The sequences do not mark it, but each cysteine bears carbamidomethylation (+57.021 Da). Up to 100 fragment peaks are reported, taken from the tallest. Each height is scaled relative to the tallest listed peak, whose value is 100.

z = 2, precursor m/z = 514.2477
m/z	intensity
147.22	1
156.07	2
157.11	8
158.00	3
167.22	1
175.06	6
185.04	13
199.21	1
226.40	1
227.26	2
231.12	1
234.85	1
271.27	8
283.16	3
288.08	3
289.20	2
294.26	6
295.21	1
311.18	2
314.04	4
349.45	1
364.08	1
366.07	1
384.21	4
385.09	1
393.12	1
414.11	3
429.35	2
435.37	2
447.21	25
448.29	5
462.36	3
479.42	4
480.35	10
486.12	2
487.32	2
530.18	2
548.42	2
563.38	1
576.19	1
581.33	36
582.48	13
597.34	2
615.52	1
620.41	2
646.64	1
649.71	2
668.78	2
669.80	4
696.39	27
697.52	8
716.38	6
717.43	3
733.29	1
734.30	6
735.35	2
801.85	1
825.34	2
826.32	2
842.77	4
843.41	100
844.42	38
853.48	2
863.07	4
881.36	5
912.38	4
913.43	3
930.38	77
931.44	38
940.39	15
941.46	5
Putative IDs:
  PSFDTWFK (confidence 99%)
PTMs: none | Monoisotopic mass: 1026.4811 Da | Error: -0.2 ppm | Explained intensity: 77% | Organism: Bacillus subtilis | Neutral mass: 1026.481 Da | Residues whose order the peaks leave open: none
Peaks accounted for: {"157.11": "a2", "185.04": "b2", "294.26": "y2", "447.21": "b4", "448.29": "b4 iso1", "462.36": "y3-H2O", "480.35": "y3", "581.33": "y4", "582.48": "y4 iso1", "696.39": "y5", "697.52": "y5 iso1", "716.38": "b6-H2O", "717.43": "b6-H2O iso1", "734.30": "b6", "735.35": "b6 iso1", "843.41": "y6", "844.42": "y6 iso1", "881.36": "b7", "912.38": "y7-H2O", "930.38": "y7", "931.44": "y7 iso1"}

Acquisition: The sample is from Bacillus subtilis subsp. subtilis str. 168. The study looks for new ribosome rescue factors in Bacillus subtilis and identifies YlmH as a ribosome-associated quality control factor. Proteomics of anti-FLAG pull-downs (YlmH-FLAG, other tagged proteins and an untagged control) confirmed that YlmH co-purifies with 50S ribosomal subunit proteins. Sample details: strain: 168; material: cells; medium: LB; extract: anti-FLAG affinity pull-down, in-gel tryptic digest. Digestion: trypsin. MS/MS acquired on Q Exactive Plus. The fragment scans are low resolution (about ±0.5 m/z).